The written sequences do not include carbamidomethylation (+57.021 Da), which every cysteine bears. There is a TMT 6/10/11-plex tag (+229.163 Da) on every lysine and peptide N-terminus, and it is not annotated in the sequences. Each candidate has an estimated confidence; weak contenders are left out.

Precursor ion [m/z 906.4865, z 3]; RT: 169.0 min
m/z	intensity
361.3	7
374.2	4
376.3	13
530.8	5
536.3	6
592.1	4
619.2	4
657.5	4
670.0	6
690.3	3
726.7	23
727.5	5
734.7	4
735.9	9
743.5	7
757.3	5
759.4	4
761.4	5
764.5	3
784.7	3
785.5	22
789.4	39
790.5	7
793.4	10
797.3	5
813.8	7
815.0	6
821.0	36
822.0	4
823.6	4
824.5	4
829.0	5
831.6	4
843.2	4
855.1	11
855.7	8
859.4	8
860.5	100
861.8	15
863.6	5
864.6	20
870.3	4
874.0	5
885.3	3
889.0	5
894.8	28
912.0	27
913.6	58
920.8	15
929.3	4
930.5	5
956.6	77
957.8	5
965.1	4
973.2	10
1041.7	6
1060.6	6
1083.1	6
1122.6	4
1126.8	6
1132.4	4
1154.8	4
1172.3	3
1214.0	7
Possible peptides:
- MPEAVGVPMESIVASIANGVCK (probable)
Theoretical neutral mass: 2716.4368 Da
Error: +0.3 ppm
Explained intensity: 57%
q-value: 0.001
Species: Paratrimastix pyriformis
Residues the ladder does not order: P2-V5, G6-V7, P8-M9, E10-I12, I16-A17, N18-V20
Annotated peaks:
361.3	7	b1
374.2	4	?
376.3	13	y1
530.8	5	?
536.3	6	y2
592.1	4	?
619.2	4	?
657.5	4	?
670.0	6	?
690.3	3	?
726.7	23	?
727.5	5	?
734.7	4	?
735.9	9	b12^2
743.5	7	?
757.3	5	b5
759.4	4	?
761.4	5	?
764.5	3	?
784.7	3	?
785.5	22	b13^2
789.4	39	y13^2
790.5	7	?
793.4	10	?
797.3	5	?
813.8	7	?
815.0	6	?
821.0	36	b14^2
822.0	4	?
823.6	4	?
824.5	4	?
829.0	5	?
831.6	4	?
843.2	4	?
855.1	11	?
855.7	8	?
859.4	8	y6-18
860.5	100	y6-17
861.8	15	?
863.6	5	?
864.6	20	b15^2
870.3	4	?
874.0	5	?
885.3	3	?
889.0	5	?
894.8	28	?
912.0	27	b16-18^2
913.6	58	b7
920.8	15	?
929.3	4	?
930.5	5	?
956.6	77	b17^2
957.8	5	?
965.1	4	?
973.2	10	?
1041.7	6	?
1060.6	6	?
1083.1	6	?
1122.6	4	?
1126.8	6	?
1132.4	4	?
1154.8	4	?
1172.3	3	?
1214.0	7	?

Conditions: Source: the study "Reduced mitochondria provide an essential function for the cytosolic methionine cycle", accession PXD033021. The sample is from Paratrimastix pyriformis. The sample was digested using trypsin. Instrument used: Orbitrap Fusion. Fragmentation used: CID. Fragment tolerance: 0.5 m/z.